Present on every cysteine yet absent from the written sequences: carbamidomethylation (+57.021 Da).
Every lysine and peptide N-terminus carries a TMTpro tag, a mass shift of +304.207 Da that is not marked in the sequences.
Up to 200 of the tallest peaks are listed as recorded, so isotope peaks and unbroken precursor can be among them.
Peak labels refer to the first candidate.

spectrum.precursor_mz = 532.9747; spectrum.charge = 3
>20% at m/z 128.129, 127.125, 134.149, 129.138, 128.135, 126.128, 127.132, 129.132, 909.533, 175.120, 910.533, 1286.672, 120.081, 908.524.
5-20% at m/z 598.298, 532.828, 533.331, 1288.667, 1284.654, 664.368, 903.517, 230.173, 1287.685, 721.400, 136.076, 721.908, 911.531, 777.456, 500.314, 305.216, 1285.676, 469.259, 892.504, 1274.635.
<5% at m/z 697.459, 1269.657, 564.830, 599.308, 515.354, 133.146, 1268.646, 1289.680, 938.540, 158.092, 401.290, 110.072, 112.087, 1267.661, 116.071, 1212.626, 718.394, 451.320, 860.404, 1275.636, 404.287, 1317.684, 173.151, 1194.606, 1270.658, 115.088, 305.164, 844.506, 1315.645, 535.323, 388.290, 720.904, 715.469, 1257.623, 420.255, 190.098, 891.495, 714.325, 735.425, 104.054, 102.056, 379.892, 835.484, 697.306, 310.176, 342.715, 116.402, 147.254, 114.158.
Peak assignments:
imm E	102.056
imm R-NH3	112.087
imm F	120.081
reporter ion	126.128
reporter ion	127.125
reporter ion	127.132
reporter ion	128.129
reporter ion	128.135
reporter ion	129.132
reporter ion	129.138
reporter ion	133.146
reporter ion	134.149
y1-NH3	158.092
y1	175.120
y2-NH3	305.164
whole tag	305.216
y3	469.259
b3++	500.314
b4++	564.830
y4	598.298
y6	860.404
Possible identities:
#1 KFDEFFR, fairly confident
Modifications: only the fixed ones | Precursor error: +4.1 ppm

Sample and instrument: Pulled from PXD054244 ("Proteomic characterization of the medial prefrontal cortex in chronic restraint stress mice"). Organism of origin: Mus musculus. The sample: material: medial prefrontal cortex. Digestion: trypsin. The mass spectrometer used for acquisition was Orbitrap Fusion Lumos.